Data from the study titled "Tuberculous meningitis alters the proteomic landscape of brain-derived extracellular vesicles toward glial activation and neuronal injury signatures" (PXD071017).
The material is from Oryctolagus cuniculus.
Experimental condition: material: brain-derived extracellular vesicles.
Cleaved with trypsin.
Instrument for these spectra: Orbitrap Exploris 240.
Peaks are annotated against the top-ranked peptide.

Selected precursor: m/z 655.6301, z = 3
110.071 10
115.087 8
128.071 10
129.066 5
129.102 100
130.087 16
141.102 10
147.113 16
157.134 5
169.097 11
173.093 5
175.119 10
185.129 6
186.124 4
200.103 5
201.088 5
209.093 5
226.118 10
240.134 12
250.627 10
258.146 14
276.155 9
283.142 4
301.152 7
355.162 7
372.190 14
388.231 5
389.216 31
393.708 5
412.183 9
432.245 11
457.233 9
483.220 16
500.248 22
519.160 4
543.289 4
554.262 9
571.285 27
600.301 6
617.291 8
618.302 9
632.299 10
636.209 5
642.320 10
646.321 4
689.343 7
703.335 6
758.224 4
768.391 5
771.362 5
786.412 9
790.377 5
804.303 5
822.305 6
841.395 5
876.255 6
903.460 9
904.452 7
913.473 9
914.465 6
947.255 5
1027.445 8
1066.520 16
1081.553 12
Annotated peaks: 175.12 y1 +R; 388.23 y4 +AAA; 632.30 y6 +N[Deamidated]E; 703.34 y7 +A; 790.38 y8 +S; 500.25 y5-NH3; 250.63 y5-NH3^2
Rank 1: KIEESETNEDSAN[Deamidated]EAAAR, 0.55